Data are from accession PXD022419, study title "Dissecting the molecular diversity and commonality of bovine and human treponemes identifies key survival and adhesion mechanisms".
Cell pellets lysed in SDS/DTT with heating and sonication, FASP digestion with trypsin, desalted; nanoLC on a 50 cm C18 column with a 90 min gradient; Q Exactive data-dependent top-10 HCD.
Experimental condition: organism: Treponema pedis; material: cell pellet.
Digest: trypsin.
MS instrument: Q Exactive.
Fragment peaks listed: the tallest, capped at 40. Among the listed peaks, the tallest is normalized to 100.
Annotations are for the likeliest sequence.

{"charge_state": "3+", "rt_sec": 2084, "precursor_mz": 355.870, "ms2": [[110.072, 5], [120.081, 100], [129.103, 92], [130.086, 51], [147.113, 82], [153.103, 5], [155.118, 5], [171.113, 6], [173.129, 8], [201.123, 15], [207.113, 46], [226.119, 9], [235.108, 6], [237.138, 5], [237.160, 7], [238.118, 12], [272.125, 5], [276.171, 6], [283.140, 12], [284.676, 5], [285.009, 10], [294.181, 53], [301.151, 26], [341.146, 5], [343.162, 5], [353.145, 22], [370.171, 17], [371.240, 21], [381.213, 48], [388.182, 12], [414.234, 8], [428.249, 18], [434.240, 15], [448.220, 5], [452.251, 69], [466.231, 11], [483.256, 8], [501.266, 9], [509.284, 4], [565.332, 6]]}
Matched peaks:
120.081,immonium F
129.103,y1-H2O+
147.113,y1+
452.251,y4+
294.181,y2+
130.086,y1-NH3+
381.213,y3+
207.113,int(SF-CO)
301.151,b3+
434.240,y4-H2O+
201.123,int(LS)
283.140,b3-H2O+
501.266,b5+
483.256,b5-H2O+
173.129,int(LS-CO)
414.234,b4+
276.171,y2-H2O+
235.108,int(SF)
565.332,y5+
Candidate: GKDLSLASFK 0.99
PTMs: none | Chemical formula: C48H80N12O15 | Explained intensity: 77% | Backbone bonds with an ion: 7 of 9 | Observed mass: 1064.588 Da | Stretches of unproven order: G1-D3